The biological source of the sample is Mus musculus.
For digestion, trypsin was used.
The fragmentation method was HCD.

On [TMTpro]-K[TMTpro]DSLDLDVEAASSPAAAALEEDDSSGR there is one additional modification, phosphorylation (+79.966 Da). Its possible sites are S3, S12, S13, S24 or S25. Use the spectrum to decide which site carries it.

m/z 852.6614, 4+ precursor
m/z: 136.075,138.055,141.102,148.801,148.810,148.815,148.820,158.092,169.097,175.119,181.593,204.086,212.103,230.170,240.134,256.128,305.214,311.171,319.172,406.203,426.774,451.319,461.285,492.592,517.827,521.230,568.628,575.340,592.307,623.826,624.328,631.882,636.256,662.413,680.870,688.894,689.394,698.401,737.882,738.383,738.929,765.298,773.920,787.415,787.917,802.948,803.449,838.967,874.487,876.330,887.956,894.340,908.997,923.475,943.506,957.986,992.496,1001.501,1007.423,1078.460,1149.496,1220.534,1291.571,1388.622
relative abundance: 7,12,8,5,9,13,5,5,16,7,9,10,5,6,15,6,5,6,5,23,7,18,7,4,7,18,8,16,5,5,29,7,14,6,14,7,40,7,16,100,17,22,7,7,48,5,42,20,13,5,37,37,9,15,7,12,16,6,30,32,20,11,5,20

The site that agrees with b7^2+ at 738.383, b8^2+ at 787.917 and b10^2+ at 887.956 is S3 and not S12. b7^2+ at 738.383, b8^2+ at 787.917 and b10^2+ at 887.956: consistent with S3, not with S13. The modification must be on S3, not on S24, to fit b7^2+ at 738.383, b8^2+ at 787.917 and y8 at 894.340. It sits on S3: [TMTpro]-K[TMTpro]DS[Phospho]LDLDVEAASSPAAAALEEDDSSGR.

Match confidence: 0.99
Explained peaks:
175.12 y1
319.17 y3
406.20 y4
521.23 y5
636.26 y6
765.30 y7
894.34 y8
1007.42 y9
1078.46 y10
1149.50 y11
1220.53 y12
1291.57 y13
1388.62 y14
426.77 b2^2+
624.33 b5^2+
680.87 b6^2+
738.38 b7^2+
787.92 b8^2+
887.96 b10^2+
923.48 b11^2+
158.09 y1-NH3
876.33 y8-H2O
461.29 b3-H3PO4^2+
517.83 b4-H3PO4^2+
575.34 b5-H3PO4^2+
631.88 b6-H3PO4^2+
689.39 b7-H3PO4^2+
738.93 b8-H3PO4^2+
803.45 b9-H3PO4^2+
838.97 b10-H3PO4^2+
874.49 b11-H3PO4^2+
957.99 b12-H2O^2+
1001.50 b13-H2O^2+
141.10 int PA-CO
169.10 int PA
240.13 int PAA
256.13 int SPA
311.17 int PAAA
305.21 tag ion